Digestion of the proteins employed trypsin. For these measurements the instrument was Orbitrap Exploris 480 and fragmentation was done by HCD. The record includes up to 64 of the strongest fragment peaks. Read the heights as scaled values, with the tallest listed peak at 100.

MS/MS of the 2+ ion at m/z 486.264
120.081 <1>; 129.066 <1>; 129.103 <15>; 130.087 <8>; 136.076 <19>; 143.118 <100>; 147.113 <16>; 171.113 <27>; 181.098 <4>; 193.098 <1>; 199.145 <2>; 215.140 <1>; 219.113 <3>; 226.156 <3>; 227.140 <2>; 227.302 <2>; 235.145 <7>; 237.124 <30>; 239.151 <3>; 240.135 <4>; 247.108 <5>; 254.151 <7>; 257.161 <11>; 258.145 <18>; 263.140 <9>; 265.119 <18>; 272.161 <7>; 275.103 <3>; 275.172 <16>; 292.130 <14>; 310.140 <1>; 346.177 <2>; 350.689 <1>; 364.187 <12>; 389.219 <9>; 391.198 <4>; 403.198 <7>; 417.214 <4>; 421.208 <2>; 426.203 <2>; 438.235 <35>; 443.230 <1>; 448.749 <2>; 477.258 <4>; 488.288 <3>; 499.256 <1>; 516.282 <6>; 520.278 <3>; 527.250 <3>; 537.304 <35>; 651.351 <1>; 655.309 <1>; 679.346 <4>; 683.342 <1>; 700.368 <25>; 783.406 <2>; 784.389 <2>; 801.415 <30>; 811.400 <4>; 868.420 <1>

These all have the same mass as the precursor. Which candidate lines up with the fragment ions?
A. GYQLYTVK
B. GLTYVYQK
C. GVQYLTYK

(B)
Tally of matched b and y ions: 1 for A, 9 for B and 1 for C.

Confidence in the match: 0.99
Labelled peaks: {"y1-18": 129.10, "y1-17": 130.09, "imm(Y)": 136.08, "a2": 143.12, "y1": 147.11, "b2": 171.11, "int(LT)": 215.14, "int(YV-28)": 235.15, "int(TY-28)": 237.12, "int(TY-18)": 247.11, "b3-18": 254.15, "y2-18": 257.16, "y2-17": 258.15, "int(YV)": 263.14, "int(TY)": 265.12, "b3": 272.16, "y2": 275.17, "int(YQ)": 292.13, "int(TYV-18)": 346.18, "y5^2": 350.69, "int(TYV)": 364.19, "int(VYQ)": 391.20, "b4-18": 417.21, "y3-17": 421.21, "int(YVY)": 426.20, "y3": 438.24, "y7-18^2": 448.75, "prec-18^2": 477.26, "b5-18": 516.28, "y4-17": 520.28, "int(TYVY)": 527.25, "y4": 537.30, "b6-18": 679.35, "y5-17": 683.34, "y5": 700.37, "y6-18": 783.41, "y6-17": 784.39, "y6": 801.42}